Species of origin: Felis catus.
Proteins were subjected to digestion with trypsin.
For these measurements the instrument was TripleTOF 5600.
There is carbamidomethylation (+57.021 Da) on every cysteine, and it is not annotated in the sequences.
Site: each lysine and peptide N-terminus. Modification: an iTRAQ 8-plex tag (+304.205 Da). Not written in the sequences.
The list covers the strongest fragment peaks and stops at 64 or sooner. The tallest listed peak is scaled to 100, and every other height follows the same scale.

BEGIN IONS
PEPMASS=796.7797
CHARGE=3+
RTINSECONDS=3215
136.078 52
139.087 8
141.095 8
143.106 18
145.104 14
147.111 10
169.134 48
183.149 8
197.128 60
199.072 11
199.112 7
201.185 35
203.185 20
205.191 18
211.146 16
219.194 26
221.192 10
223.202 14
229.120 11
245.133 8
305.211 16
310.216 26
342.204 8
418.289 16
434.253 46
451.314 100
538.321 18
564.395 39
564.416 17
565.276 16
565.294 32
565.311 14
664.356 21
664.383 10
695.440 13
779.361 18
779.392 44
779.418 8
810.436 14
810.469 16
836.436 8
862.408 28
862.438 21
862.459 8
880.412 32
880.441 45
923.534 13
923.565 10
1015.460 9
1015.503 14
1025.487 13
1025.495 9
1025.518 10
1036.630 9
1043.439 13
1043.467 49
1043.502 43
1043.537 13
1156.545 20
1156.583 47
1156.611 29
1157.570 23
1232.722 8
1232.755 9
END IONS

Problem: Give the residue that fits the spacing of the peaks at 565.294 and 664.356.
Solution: The gap comes to 99.062. The residue that fits is valine (V), residue mass 99.068.

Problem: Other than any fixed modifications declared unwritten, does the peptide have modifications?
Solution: No.

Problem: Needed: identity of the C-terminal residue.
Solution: Lysine, written K.

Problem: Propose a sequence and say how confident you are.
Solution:
  EMVDTYLPVILDMIK (99%)

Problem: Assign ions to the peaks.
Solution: 136.078 = Imm-Y; 169.134 = int. PV-CO; 197.128 = int. PV; 229.120 = int. LD; 245.133 = int. MI; 305.211 = cleaved tag; 342.204 = int. ILD; 434.253 = b1; 451.314 = y1; 538.321 = int. PVILD; 564.395 = y2; 565.294 = b2; 664.356 = b3; 695.440 = y3; 779.392 = b4; 810.469 = y4; 862.438 = b5-H2O; 880.441 = b5; 923.565 = y5; 1015.503 = a6; 1025.495 = b6-H2O; 1036.630 = y6; 1043.502 = b6; 1156.583 = b7; 1232.755 = y8

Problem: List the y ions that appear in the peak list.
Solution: y1, y2, y3, y4, y5, y6 and y8.

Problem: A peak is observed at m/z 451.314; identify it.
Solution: At m/z 451.314: y1, corresponding to the last residue (K), charge 1+.

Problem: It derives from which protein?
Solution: Prosaposin (PSAP, A0ABI7YHN0), residues 155 to 169.

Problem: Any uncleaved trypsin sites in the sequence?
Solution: No, none.